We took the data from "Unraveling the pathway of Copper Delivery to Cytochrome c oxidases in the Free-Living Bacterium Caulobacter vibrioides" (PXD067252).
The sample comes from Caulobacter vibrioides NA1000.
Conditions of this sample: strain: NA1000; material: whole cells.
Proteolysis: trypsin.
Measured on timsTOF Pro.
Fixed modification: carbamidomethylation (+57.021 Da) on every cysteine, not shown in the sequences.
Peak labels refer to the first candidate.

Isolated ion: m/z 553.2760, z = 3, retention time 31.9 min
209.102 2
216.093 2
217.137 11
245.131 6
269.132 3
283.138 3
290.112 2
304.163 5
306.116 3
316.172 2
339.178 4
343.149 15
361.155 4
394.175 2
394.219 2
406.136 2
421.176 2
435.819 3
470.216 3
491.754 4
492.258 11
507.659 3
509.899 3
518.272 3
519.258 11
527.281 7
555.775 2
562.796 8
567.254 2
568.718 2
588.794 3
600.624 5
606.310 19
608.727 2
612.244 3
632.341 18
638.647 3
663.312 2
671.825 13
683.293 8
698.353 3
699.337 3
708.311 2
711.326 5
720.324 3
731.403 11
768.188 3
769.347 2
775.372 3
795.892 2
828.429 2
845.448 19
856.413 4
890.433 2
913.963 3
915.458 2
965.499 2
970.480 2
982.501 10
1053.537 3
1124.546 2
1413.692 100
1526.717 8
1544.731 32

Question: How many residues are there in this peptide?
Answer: Residues: 15.

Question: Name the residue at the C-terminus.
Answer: Arginine, written R.

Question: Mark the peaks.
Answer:
304.163,y2
519.258,y4
632.341,y5
731.403,y6
845.448,y7
982.501,y8
491.754,y8²⁺
1053.537,y9
527.281,y9²⁺
562.796,y10²⁺
606.310,y11²⁺
671.825,y12²⁺
1413.692,y13
1544.731,y14
245.131,b2
316.172,b3
828.429,y7-NH3
965.499,y8-NH3
518.272,y9-H2O²⁺
663.312,y12-NH3²⁺
698.353,y13-H2O²⁺
1526.717,y14-H2O
217.137,a2
209.102,int(AH)
361.155,int(AMSA)

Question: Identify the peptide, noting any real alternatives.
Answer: LMAMSAAHNVLTNER, secure, 99%